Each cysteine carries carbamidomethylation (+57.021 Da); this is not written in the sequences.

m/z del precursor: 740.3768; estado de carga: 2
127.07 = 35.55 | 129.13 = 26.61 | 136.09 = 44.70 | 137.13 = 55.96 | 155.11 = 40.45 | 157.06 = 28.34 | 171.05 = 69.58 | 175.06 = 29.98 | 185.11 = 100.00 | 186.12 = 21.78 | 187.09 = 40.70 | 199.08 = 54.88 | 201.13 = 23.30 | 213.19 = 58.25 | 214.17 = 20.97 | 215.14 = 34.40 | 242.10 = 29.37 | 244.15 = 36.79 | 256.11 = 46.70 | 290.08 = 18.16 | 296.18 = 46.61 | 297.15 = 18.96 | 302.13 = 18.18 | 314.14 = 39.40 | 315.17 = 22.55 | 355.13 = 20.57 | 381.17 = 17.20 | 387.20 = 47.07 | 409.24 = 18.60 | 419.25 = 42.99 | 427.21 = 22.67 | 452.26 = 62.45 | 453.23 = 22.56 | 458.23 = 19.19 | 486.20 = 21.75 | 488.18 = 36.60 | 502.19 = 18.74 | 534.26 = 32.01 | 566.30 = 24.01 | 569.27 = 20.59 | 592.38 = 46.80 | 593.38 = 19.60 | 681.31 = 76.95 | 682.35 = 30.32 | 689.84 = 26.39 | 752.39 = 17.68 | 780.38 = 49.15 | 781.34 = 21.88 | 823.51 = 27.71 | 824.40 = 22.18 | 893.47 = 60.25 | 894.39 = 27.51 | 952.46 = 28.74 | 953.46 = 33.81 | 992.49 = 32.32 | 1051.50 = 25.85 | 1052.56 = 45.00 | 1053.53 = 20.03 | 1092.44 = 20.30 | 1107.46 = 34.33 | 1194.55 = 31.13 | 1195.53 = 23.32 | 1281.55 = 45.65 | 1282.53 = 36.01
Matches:
* TPSSDVLVFDYTK[+8.0142]	secure
Modified residues: a heavy SILAC label on K13 | Formula: C61[13C]6H102N12[15N]2O23 | Calculated mass: 1478.7384 Da | Mass error: +0.4 ppm | Neutral mass: 1478.739 Da
Annotated peaks: [(681.31, "y5"), (171.05, "a2"), (893.47, "y7"), (137.13, "y1-H2O"), (199.08, "b2"), (780.38, "y6"), (256.11, "y2"), (1281.55, "y11"), (136.09, "Imm-Y"), (419.25, "y3"), (155.11, "y1"), (488.18, "b5"), (1282.53, "y11 M+1"), (1107.46, "y9"), (992.49, "y8"), (534.26, "y4"), (1194.55, "y10"), (682.35, "y5 M+1"), (894.39, "y7 M+1"), (689.84, "y12(2+)"), (1195.53, "y10 M+1"), (781.34, "y6 M+1"), (569.27, "b6-H2O"), (355.13, "b4-H2O")]

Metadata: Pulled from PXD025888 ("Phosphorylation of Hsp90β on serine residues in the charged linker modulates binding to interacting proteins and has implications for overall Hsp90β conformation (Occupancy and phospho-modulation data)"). Sample origin: Homo sapiens. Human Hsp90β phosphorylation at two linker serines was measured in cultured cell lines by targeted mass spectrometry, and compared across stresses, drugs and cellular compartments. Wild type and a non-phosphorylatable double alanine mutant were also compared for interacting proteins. MS used: Orbitrap Fusion. Fragment tolerance: 0.5 m/z.